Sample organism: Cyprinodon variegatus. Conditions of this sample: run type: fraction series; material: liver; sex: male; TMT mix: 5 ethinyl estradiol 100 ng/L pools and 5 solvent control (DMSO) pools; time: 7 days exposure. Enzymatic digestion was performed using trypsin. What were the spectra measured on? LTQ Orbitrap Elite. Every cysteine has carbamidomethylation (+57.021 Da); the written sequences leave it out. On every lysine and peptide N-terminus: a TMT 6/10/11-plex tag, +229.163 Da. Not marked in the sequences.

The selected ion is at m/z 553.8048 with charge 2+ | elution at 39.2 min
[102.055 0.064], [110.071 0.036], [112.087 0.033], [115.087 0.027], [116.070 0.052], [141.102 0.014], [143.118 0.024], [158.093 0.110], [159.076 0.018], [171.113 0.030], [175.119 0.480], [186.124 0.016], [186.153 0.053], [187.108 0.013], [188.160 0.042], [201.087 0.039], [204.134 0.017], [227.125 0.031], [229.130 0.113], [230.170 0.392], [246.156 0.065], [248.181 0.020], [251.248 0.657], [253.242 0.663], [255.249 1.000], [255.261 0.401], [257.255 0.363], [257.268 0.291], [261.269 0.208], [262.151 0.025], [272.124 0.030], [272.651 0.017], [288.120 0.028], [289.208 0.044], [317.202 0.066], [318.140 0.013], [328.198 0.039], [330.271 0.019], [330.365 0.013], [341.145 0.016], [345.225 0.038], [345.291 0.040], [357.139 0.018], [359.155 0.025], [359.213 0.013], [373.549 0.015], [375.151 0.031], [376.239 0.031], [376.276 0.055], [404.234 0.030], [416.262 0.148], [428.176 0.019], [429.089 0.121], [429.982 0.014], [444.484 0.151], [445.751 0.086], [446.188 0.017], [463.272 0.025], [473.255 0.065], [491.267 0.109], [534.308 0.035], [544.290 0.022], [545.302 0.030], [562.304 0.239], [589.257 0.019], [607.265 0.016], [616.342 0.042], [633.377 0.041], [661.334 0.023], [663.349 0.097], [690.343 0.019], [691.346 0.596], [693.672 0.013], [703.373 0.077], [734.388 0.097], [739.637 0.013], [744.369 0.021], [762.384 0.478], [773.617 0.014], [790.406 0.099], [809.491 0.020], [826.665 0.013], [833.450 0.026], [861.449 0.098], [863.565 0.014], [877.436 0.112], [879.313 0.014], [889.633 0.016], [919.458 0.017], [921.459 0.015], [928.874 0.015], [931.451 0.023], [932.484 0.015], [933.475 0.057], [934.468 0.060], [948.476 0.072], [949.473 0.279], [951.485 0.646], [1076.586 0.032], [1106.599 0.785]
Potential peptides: {"SSSAEAVAR": "99%"}
Modified residues: only the fixed ones
Chemical formula: C42[13C]4H80N13[15N]O17
Monoisotopic mass: 1105.5930 Da
Precursor mass error: +1.8 ppm
Intensity explained: 43%
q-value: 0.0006
Measured neutral mass: 1105.595 Da
Ion assignments: Imm-E (102.06); Imm-R-NH3 (112.09); y1-NH3+ (158.09); y1+ (175.12); y2-NH3+ (229.13); intact tag (230.17); y2+ (246.16); int AEA (272.12); int SAE (288.12); a1+ (289.21); b1+ (317.20); y3-NH3+ (328.20); y3+ (345.23); int SAEA (359.16); int SSAE (375.15); a2+ (376.24); b2+ (404.23); y4+ (416.26); a3+ (463.27); b3-H2O+ (473.26); b3+ (491.27); a4+ (534.31); b4-H2O+ (544.29); y5+ (545.30); b4+ (562.30); y6+ (616.34); a5+ (663.35); b5+ (691.35); y7+ (703.37); a6+ (734.39); b6-H2O+ (744.37); b6+ (762.38); y8+ (790.41); b7+ (861.45); b8+ (932.48); precursor+ (1106.60)